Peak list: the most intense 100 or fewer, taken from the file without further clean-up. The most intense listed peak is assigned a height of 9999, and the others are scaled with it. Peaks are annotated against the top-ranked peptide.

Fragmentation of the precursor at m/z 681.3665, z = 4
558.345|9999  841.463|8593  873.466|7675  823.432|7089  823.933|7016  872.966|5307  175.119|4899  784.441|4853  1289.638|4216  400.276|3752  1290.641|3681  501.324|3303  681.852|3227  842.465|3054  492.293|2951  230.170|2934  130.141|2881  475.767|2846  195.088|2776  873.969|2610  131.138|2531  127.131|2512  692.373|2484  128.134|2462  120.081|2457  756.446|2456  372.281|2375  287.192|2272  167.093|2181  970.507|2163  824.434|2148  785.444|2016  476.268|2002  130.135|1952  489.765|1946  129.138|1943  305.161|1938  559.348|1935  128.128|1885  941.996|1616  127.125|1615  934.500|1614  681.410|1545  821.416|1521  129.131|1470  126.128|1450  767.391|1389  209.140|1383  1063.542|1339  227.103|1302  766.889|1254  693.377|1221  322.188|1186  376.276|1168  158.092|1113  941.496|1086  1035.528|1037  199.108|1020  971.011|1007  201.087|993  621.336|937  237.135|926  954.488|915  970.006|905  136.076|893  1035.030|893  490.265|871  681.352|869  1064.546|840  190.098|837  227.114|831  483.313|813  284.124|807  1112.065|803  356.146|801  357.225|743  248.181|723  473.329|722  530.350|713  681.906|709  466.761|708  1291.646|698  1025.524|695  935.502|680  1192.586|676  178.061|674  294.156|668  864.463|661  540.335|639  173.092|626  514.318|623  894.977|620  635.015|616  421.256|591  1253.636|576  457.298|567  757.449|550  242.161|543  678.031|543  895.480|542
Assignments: 175.119 [y1 +R] | 322.188 [y2 +F] | 421.256 [y3 +V] | 492.293 [y4 +A] | 621.336 [y5 +E] | 692.373 [y6 +A] | 821.416 [y7 +E] | 934.500 [y8 +L] | 1063.542 [y9 +E] | 1192.586 [y10 +E] | 1289.638 [y11 +P] | 766.889 [y13++ +SR] | 823.432 [y14++ +L] | 872.966 [y15++ +V] | 941.496 [y16++ +H] | 970.006 [y17++ +G] | 287.192 [b1 +(tmt)-G] | 400.276 [b2 +I] | 501.324 [b3 +T] | 558.345 [b4 +G] | 784.441 [b6 +PE] | 841.463 [b7 +G] | 489.765 [b8++ +H] | 894.977 [b15++] | 158.092 [y1-NH3] | 305.161 [y2-NH3] | 1025.524 [y18-H2O++] | 483.313 [b3-H2O] | 540.335 [b4-H2O] | 372.281 [a2] | 473.329 [a3] | 530.350 [a4] | 756.446 [a6] | 167.093 [int. GH-CO] | 173.092 [int. EA-CO] | 195.088 [int. GH] | 199.108 [int. PE-CO] | 201.087 [int. EA] | 209.140 [int. HV-CO] | 227.103 [int. PE] | 237.135 [int. HV] | 284.124 [int. GPE] | 294.156 [int. GHV] | 356.146 [int. PEE] | 357.225 [int. LSR] | 120.081 [imm. F] | 230.170 [cleaved tag] | 126.128 [reporter] | 127.125 [reporter] | 127.131 [reporter] | 128.128 [reporter] | 128.134 [reporter] | 129.131 [reporter] | 129.138 [reporter] | 130.135 [reporter] | 130.141 [reporter] | 131.138 [reporter] | 490.265 [b8++ isotope] | 559.348 [b4 isotope] | 693.377 [y6 isotope] | 757.449 [a6 isotope] | 767.391 [y13++ isotope] | 785.444 [b6 isotope] | 823.933 [y14++ isotope] | 824.434 [y14++ 2nd isotope] | 842.465 [b7 isotope] | 873.466 [y15++ isotope] | 873.969 [y15++ 2nd isotope] | 895.480 [b15++ isotope] | 935.502 [y8 isotope] | 941.996 [y16++ isotope] | 1064.546 [y9 isotope] | 1290.641 [y11 isotope] | 1291.646 [y11 2nd isotope]
Shortlist:
- (tmt)-GITGPEGHVLSRPEELEAEAVFR (near certain)
PTMs: a TMT 6/10/11-plex tag on the N-terminus
Theoretical neutral mass: 2721.4289 Da
Precursor mass error: +2.9 ppm
Bond coverage: 20 of 22
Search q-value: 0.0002
Neutral mass: 2721.437 Da
Cleavage: one end was not made by the enzyme
Order taken from the database: P5-E6, S11-R12

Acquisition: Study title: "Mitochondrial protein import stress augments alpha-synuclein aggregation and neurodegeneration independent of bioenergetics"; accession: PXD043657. Derived from Mus musculus. Sample conditions: material: spinal cord, Triton X-100 insoluble fraction; extract: 0.5% Triton X-100 insoluble fraction. Enzyme used for proteolysis: trypsin. The mass spectrometer was Orbitrap Fusion Lumos.